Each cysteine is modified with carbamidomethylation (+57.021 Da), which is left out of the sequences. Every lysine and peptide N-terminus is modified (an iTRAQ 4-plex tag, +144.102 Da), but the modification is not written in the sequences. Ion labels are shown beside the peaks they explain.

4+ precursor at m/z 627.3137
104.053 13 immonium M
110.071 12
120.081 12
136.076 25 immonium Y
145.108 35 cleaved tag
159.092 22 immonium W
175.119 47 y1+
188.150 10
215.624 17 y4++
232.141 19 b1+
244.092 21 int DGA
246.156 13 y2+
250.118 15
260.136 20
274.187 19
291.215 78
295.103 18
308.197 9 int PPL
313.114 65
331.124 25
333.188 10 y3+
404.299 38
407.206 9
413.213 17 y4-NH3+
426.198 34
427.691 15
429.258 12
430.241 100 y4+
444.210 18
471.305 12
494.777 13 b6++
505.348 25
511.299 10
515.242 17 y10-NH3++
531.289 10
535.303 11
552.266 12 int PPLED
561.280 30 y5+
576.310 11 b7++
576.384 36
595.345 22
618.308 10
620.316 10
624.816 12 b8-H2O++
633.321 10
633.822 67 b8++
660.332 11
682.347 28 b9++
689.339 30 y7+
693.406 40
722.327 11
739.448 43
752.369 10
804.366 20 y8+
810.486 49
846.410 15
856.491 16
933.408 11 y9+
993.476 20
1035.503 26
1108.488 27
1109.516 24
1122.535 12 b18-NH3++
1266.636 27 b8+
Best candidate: SPWSNKYDPPLEDGAMPSAR
Estimated confidence: secure
Could also be: none
PTMs: only the fixed ones | Chemical formula: C105[13C]6H168N28[15N]2O34S | Theoretical neutral mass: 2505.2202 Da | Error: +2.2 ppm | From protein: F-actin-capping protein subunit beta (Capzb, P47757) | Protein's organism: Mus musculus | Neutral mass: 2505.226 Da

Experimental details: The sample derives from Mus musculus. Sample details: material: sperm; itraq mix: Cmtm4 knockout and wild type. The proteins underwent trypsin digestion. MS/MS acquired on Q Exactive.